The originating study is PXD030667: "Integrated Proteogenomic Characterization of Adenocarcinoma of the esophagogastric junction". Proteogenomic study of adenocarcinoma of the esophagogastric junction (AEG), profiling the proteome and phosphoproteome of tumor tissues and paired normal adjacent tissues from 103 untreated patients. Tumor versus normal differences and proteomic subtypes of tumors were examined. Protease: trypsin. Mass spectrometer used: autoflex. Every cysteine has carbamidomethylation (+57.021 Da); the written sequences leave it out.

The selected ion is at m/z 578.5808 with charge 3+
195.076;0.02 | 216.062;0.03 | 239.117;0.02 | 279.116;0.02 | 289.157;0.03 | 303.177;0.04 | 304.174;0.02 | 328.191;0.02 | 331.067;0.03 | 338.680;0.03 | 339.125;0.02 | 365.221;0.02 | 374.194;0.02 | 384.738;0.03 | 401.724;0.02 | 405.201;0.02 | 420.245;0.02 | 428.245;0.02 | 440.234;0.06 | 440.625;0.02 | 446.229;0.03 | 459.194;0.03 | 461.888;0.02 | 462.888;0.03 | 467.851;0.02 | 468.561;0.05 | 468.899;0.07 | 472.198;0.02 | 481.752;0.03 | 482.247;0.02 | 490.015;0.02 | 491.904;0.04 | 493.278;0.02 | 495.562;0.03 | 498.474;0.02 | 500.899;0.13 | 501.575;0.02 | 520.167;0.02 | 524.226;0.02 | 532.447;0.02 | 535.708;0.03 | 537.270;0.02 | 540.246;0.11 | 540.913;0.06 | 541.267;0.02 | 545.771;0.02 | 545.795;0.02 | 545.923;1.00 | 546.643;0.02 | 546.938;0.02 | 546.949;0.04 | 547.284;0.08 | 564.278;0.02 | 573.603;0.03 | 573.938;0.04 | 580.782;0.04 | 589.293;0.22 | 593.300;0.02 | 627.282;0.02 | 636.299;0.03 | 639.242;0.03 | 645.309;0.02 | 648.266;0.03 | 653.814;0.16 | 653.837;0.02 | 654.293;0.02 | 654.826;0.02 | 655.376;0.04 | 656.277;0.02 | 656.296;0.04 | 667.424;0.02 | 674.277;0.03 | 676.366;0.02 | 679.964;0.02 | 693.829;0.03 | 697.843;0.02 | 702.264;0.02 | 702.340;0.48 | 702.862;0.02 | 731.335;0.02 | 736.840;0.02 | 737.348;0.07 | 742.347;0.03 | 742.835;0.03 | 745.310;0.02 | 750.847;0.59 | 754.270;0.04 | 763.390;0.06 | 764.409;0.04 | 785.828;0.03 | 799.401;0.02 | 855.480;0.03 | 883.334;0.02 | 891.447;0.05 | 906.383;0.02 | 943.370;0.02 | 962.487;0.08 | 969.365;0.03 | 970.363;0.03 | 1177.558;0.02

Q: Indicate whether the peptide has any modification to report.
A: Yes. Mods: phosphorylation on S2.

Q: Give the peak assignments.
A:
m/z 303.177: y(2)
m/z 440.234: y(3)
m/z 289.157: y(4)^2+
m/z 676.366: y(5)
m/z 338.680: y(5)^2+
m/z 763.390: y(6)
m/z 891.447: y(7)
m/z 446.229: y(7)^2+
m/z 962.487: y(8)
m/z 481.752: y(8)^2+
m/z 545.771: y(9)^2+
m/z 589.293: y(10)^2+
m/z 653.814: y(11)^2+
m/z 702.340: y(12)^2+
m/z 468.561: y(12)^3+
m/z 785.828: y(13)^2+
m/z 524.226: y(13)^3+
m/z 331.067: b(2)
m/z 537.270: y(9)-NH3^2+
m/z 580.782: y(10)-NH3^2+
m/z 645.309: y(11)-NH3^2+
m/z 693.829: y(12)-NH3^2+
m/z 736.840: y(13)-H3PO4^2+
m/z 459.194: b(4)-H3PO4
m/z 674.277: b(6)-H3PO4
m/z 745.310: b(7)-H3PO4
m/z 639.242: b(11)-NH3^2+
m/z 731.335: b(13)-H3PO4^2+
m/z 545.923: p-H3PO4^3+
m/z 374.194: VHH internal
m/z 468.899: y(12)^3+ isotope

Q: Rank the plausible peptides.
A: YS[+79.9663]PESQAQSVHHQR [0.99]